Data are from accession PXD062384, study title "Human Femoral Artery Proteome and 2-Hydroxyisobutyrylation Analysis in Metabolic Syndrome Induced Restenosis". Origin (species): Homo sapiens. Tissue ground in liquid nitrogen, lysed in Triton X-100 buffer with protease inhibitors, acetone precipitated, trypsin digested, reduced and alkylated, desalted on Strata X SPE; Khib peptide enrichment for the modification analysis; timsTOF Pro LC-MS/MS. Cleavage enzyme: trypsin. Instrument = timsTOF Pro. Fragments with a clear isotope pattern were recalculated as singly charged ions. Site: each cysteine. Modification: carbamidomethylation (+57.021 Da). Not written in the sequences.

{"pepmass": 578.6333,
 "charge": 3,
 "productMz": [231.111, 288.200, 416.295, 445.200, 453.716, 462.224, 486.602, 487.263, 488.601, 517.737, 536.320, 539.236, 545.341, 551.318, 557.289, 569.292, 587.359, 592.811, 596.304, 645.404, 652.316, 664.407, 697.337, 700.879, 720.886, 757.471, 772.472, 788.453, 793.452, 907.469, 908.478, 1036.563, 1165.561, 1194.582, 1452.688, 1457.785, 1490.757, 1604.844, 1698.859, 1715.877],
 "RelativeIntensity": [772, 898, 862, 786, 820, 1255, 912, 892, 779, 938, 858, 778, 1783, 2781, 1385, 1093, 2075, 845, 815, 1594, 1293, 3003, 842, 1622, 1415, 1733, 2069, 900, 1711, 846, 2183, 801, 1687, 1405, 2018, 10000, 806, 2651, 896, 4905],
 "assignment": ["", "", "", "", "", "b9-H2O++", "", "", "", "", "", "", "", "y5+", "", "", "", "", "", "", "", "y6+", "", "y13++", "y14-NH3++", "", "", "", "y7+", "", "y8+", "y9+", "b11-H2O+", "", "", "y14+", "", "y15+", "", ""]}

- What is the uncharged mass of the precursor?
  The expression (m/z − 1.00728) × 3 evaluates to 1732.878 Da.

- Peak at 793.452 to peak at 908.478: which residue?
  Observed difference: 115.026. Matching residue: aspartate (D). Residue mass: 115.027.

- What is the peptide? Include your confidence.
  1. EFGGGHIKDELFGTVK, 99%

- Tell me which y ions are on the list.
  y5, y6, y7, y8, y9, y13, y14 and y15.

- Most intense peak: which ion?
  Peak at m/z 1457.785, assigned y14+: the last 14 residues (GGGHIKDELFGTVK), charge 1+.